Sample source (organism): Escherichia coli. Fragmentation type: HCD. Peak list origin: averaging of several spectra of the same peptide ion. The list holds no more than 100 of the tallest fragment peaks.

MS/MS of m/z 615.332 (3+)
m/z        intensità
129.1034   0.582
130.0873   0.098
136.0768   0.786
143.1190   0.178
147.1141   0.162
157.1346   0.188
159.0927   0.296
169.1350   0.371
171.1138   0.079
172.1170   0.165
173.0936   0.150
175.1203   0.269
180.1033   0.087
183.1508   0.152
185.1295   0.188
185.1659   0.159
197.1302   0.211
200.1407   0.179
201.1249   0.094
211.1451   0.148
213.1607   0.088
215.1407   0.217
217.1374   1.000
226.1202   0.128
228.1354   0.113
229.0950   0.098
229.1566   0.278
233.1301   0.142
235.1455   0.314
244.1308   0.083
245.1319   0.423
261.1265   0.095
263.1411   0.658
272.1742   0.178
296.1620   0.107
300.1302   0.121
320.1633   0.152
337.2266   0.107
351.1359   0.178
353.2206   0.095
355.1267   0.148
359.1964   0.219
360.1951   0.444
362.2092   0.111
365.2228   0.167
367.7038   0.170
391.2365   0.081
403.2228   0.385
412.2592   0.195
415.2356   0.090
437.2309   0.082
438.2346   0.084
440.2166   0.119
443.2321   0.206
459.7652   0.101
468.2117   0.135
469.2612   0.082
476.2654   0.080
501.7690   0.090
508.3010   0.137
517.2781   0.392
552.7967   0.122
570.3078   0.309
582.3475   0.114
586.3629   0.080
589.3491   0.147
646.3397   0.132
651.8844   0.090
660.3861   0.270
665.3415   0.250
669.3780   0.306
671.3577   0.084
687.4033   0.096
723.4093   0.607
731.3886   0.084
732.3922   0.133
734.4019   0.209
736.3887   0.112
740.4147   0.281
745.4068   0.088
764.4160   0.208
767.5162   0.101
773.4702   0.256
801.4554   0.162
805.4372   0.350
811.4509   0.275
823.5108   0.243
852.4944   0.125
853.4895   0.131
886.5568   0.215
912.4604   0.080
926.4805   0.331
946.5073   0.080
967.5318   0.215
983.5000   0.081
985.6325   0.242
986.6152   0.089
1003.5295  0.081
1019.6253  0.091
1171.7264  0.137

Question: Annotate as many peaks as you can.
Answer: 175.1203: y1 +R | 469.2612: y3 +FF | 570.3078: y4 +T | 669.3780: y5 +V | 740.4147: y6 +A | 811.4509: y7 +A | 926.4805: y8 +D | 508.3010: b4 | 734.4019: b6 +PE | 367.7038: b6++ | 805.4372: b7 +A | 403.2228: b7++ | 459.7652: b8++ +L | 517.2781: b9++ +D | 552.7967: b10++ +A

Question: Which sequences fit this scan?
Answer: HRITPEALDAAVTFFR
Match probability: 99%

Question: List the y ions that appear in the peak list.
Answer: y1, y3, y4, y5, y6, y7 and y8.

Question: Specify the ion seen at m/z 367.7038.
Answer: The m/z 367.7038 peak is b6++, meaning the first 6 residues (HRITPE), charge 2+.

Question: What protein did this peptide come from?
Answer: Esterase YjfP (yjfP, P39298), residues 231 to 246.

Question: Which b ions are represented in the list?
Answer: b4, b6, b7, b8, b9 and b10.